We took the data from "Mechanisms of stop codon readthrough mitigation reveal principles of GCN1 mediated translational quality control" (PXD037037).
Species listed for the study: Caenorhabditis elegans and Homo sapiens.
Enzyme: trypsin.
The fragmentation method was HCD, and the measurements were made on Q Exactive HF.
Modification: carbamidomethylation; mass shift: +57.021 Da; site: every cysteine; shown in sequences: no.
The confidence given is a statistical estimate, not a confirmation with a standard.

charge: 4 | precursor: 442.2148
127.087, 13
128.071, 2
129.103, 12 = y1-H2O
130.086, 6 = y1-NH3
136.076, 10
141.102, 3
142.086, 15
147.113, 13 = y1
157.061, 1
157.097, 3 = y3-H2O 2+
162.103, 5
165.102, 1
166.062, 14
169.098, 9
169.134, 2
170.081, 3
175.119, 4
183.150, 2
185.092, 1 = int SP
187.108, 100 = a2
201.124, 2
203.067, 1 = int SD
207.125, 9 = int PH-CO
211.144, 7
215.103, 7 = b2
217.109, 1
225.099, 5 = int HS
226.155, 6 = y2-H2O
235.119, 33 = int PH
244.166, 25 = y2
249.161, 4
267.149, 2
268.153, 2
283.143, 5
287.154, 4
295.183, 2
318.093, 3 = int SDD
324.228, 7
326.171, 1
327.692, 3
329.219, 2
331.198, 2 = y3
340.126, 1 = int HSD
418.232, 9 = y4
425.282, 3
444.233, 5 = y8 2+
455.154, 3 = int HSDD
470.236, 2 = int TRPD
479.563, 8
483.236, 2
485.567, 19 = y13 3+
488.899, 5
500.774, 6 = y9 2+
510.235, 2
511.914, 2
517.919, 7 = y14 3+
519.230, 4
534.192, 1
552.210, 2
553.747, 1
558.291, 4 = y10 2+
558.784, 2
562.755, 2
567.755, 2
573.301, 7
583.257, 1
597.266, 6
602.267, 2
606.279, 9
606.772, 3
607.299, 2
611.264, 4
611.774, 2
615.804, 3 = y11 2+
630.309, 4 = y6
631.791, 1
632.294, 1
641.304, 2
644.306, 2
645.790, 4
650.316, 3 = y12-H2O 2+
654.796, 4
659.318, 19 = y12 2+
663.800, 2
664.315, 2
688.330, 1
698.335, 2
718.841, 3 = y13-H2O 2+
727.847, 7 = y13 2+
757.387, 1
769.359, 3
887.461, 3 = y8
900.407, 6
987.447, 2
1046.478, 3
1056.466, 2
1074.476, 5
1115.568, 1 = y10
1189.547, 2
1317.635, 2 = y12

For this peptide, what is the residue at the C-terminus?
It is lysine (K).

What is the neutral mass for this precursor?
1764.830 Da; that is (m/z − 1.00728) times 4.

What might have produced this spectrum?
1. DVPHSDDITRPDSSPK - very strong

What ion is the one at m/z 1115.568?
mz=1115.568; ion=y10; description=the last 10 residues (DITRPDSSPK), charge 1+

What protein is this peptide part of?
MARVEL domain-containing protein (CELE_K09G1.1, Q9XVL1, Caenorhabditis elegans), residues 17 to 32.